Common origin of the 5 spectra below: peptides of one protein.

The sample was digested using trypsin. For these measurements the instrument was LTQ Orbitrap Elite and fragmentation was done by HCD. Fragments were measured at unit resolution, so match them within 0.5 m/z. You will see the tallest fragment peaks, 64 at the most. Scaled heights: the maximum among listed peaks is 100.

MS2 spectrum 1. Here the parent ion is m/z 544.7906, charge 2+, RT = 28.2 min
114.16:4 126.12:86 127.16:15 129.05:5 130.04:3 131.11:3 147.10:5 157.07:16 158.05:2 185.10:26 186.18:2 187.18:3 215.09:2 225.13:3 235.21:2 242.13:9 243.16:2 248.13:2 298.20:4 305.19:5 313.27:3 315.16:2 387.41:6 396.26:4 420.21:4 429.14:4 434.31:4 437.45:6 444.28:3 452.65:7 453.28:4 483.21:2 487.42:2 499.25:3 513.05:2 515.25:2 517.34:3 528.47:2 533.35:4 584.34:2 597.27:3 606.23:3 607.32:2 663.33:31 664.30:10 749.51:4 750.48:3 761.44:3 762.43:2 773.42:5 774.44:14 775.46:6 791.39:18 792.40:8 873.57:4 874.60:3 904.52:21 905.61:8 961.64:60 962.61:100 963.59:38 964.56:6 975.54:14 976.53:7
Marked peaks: 147.10 (y1); 157.07 (a2); 185.10 (b2); 298.20 (b3); 305.19 (y3); 396.26 (y7^2); 420.21 (y4); 483.21 (b5); 606.23 (y5); 663.33 (y6); 664.30 (y6 isotope); 773.42 (y7-H2O); 774.44 (y7-NH3); 775.46 (y7-NH3 isotope); 791.39 (y7); 792.40 (y7 isotope); 904.52 (y8); 905.61 (y8 isotope); 975.54 (y9); 976.53 (y9 isotope)
Top hit: IAIQGWDSAK, 99%

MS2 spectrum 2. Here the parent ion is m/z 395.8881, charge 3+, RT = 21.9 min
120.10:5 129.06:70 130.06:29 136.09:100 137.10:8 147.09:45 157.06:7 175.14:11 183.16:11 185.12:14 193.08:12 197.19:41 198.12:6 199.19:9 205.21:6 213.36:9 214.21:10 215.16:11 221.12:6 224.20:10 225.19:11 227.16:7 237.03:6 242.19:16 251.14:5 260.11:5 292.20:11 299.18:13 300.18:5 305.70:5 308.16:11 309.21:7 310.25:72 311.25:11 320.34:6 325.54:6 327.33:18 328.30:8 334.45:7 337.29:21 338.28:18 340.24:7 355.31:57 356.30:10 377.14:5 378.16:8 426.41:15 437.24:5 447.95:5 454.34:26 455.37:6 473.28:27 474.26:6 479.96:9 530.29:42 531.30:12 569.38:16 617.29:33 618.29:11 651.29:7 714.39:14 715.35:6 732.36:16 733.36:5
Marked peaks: 129.06 (y1-H2O); 136.09 (Y immonium); 147.09 (y1); 214.21 (a2); 224.20 (b2-H2O); 225.19 (b2-NH3); 242.19 (b2); 292.20 (y2-H2O); 310.25 (y2); 327.33 (a3); 337.29 (b3-H2O); 355.31 (b3); 356.30 (b3 isotope); 426.41 (a4); 454.34 (b4); 455.37 (b4 isotope); 473.28 (y3); 474.26 (y3 isotope); 530.29 (y4); 531.30 (y4 isotope); 569.38 (b5); 617.29 (y5); 618.29 (y5 isotope); 732.36 (y6); 733.36 (y6 isotope)
Top hit: KILVDSGYYK, 99%

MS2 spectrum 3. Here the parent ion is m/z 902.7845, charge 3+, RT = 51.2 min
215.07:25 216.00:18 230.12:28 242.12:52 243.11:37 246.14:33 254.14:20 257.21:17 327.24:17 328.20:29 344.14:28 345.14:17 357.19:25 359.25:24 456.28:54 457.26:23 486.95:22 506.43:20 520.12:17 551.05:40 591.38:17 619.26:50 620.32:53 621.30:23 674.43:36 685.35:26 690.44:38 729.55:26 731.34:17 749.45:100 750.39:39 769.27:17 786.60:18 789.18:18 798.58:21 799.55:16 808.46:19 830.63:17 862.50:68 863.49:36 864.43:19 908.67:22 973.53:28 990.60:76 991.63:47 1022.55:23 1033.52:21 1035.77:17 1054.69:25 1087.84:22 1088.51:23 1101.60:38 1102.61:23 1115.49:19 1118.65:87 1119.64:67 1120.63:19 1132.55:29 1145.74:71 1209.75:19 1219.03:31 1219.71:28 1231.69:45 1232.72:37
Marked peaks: 215.07 (b2); 246.14 (y2); 328.20 (b3); 359.25 (y3); 456.28 (b4); 506.43 (y4); 591.38 (a5); 619.26 (b5); 620.32 (y5); 621.30 (y5 isotope); 674.43 (b12^2); 690.44 (b6); 729.55 (b13-H2O^2); 731.34 (y12^2 or y6-H2O); 749.45 (y6); 750.39 (y6 isotope); 862.50 (y7); 863.49 (y7 isotope); 973.53 (y8-NH3); 990.60 (y8); 991.63 (y8 isotope); 1033.52 (b9); 1115.49 (b10-NH3); 1118.65 (y9); 1119.64 (y9 isotope); 1132.55 (b10); 1231.69 (y10); 1232.72 (y10 isotope)
Top hit: VDLQYANNDVNTQIQQIENM(ox)IVK, 99%

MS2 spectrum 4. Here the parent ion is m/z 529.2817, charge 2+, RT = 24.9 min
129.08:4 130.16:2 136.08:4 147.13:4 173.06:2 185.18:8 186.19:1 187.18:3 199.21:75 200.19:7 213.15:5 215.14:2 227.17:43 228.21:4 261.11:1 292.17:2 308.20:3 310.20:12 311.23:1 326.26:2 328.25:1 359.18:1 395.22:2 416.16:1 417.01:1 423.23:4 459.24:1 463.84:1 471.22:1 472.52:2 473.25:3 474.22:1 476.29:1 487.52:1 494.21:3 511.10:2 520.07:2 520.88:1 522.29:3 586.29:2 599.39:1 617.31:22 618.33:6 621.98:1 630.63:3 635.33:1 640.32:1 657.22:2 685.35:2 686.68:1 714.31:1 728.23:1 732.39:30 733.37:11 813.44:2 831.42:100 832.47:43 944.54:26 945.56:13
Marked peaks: 129.08 (y1-H2O); 136.08 (Y immonium); 147.13 (y1); 199.21 (a2); 227.17 (b2); 308.20 (b3-H2O); 310.20 (y2); 423.23 (b4-H2O); 473.25 (y3); 474.22 (y3 isotope); 617.31 (y5); 618.33 (y5 isotope); 732.39 (y6); 733.37 (y6 isotope); 831.42 (y7); 832.47 (y7 isotope); 944.54 (y8); 945.56 (y8 isotope)
Top hit: ILVDSGYYK, 99%

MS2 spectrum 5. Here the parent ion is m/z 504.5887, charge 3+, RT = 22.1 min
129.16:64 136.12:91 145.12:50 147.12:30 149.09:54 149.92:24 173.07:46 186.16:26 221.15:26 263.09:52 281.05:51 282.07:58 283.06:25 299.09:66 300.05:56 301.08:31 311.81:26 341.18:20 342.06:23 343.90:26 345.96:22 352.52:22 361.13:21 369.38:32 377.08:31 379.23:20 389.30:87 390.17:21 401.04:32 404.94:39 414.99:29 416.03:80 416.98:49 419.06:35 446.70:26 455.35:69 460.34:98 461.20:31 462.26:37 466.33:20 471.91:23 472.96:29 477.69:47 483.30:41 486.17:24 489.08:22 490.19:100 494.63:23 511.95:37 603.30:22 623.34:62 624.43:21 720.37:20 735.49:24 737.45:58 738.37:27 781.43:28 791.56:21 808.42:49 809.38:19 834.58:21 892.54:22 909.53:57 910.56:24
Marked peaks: 129.16 (y1-H2O); 136.12 (Y immonium); 147.12 (y1); 263.09 (b2); 369.38 (y7^2); 377.08 (b3); 379.23 (b7-H2O^2 or y11^3); 389.30 (y4); 390.17 (y4 isotope); 404.94 (y8^2); 455.35 (y9^2); 460.34 (y5); 461.20 (y5 isotope); 490.19 (b4); 511.95 (y10^2); 603.30 (b5); 623.34 (y6); 624.43 (y6 isotope); 720.37 (y7-NH3); 737.45 (y7); 738.37 (y7 isotope); 808.42 (y8); 809.38 (y8 isotope); 909.53 (y9); 910.56 (y9 isotope)
Top hit: M(ox)DNLITANYAGGKK, 99%

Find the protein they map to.
Putative solute-binding component of ABC transporter (Ccel_1987, B8I3J2, Ruminiclostridium cellulolyticum).

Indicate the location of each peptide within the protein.
VDLQYANNDVNTQIQQIENMIVK (83-105), IAIQGWDSAK (225-234), MDNLITANYAGGKK (239-252), KILVDSGYYK (364-373), ILVDSGYYK (365-373).

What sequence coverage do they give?
That is 57 of 378 residues, so 15%.